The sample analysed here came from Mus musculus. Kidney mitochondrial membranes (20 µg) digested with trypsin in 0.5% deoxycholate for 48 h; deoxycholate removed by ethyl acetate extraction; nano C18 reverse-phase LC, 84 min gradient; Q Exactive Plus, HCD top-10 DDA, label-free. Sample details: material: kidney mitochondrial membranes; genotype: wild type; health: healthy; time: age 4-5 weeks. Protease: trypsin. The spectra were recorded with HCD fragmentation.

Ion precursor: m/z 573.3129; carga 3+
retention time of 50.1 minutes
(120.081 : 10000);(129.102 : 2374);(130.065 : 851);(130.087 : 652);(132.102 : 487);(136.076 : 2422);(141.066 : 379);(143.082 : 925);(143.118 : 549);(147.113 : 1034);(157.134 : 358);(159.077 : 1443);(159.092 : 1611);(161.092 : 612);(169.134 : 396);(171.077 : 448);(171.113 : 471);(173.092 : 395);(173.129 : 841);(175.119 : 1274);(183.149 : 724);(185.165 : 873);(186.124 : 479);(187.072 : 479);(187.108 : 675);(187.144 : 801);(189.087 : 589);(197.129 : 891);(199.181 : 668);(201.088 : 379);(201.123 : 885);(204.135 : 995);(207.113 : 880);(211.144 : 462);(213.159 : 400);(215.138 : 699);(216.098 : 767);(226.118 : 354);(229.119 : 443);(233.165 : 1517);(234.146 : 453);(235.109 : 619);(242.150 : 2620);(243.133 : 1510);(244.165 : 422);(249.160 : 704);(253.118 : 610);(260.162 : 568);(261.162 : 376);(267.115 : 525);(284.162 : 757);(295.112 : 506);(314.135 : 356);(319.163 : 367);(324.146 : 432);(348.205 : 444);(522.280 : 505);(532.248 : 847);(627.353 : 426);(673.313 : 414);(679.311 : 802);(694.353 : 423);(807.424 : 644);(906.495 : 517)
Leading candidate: STLYPLHVLFVEDGK
Chance of being right: 99%
Modified residues: none; Formula: C81H124N18O23; Matched intensity: 42%; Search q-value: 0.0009; Organism: Mus musculus; Termini: one end was not made by the enzyme; Stretches of unproven order: S1-T2, L3-Y4, P5-L6, L9-E12
Assigned peaks: 120.081 = F immonium, 129.102 = y1-H2O, 130.087 = y1-NH3, 136.076 = Y immonium, 147.113 = y1, 161.092 = a2, 171.077 = b2-H2O, 186.124 = y2-H2O, 187.108 = y2-NH3, 189.087 = b2, 204.135 = y2, 284.162 = b3-H2O, 319.163 = y3, 348.205 = PLH internal, 522.280 = y9(2+), 627.353 = y11(2+), 807.424 = y7, 906.495 = y8